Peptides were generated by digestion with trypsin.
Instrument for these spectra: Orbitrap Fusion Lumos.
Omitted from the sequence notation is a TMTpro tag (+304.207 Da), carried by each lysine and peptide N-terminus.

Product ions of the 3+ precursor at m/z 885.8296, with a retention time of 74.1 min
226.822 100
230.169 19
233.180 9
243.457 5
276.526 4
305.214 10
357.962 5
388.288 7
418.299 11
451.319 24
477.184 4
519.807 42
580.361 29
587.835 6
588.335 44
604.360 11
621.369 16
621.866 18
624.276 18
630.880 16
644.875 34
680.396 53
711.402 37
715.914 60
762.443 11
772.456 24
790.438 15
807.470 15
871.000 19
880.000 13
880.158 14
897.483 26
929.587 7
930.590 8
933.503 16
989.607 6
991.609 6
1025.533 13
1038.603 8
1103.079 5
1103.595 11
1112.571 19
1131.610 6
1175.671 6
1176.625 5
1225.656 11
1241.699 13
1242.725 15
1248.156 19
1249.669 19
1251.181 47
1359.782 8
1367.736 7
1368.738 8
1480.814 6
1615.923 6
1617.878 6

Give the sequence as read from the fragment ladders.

Taking the precursor at m/z 885.8296 with its charge of 3+, we get a neutral mass of 2654.467 Da.

y series, read from the C-terminus, beginning at water plus a proton (19.018):
y1 451.319: +432.301 = K(+304.21)
y2 580.361: +129.042 = E
y3 711.402: +131.041 = M
y4 897.483: +186.081 = W
y5 1025.533: +128.050 = Q
y6 1112.571: +87.038 = S
y7 1225.656: +113.085 = L/I
y9 1367.736: +142.080 = perhaps A + A
y10 1480.814: +113.078 = L/I
y11 1617.878: +137.064 = H
Remaining mass between the last y ion and MH+: 1037.60 = a stretch of undetermined residues

Reading the b ions from the N-terminus, with a proton (1.007) as the start:
b? 1038.603: +1037.596 = a stretch of undetermined residues
b? 1175.671: +137.068 = H
b? 1359.782: +184.111 = a gap that fits A + L/I (order open)

Given the precursor mass, the b ion at 1359.782 and the y ion at 1367.736 break bonds that are 71.04 apart: A
Given the precursor mass, the b ion at 1359.782 and the y ion at 1225.656 break bonds that are 71.04 apart: A

Sequence with mass gaps: <1037.596>HLAALSQWMEK. I and L are not distinguished.

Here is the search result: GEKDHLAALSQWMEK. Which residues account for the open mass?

- [TMTpro]-GEK[TMTpro]D: calculated 1037.600, observed 1037.596
Peptide mass: 2654.467 Da (calculated).

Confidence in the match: 99%
Matched peaks:
715.914 b8++
680.396 b7++
588.335 b5++
519.807 b4++
711.402 y3
644.875 b6++
580.361 y2
897.483 y4
772.456 b9++
451.319 y1
871.000 b11-H2O++
1112.571 y6
880.158 precursor-NH3+++
880.000 b11++
1025.533 y5
1225.656 y7
305.214 cleaved tag
1368.738 y9 iso1
1038.603 b4
1359.782 b7
1367.736 y9
1175.671 b5
1617.878 y11
1480.814 y10
1103.079 b14++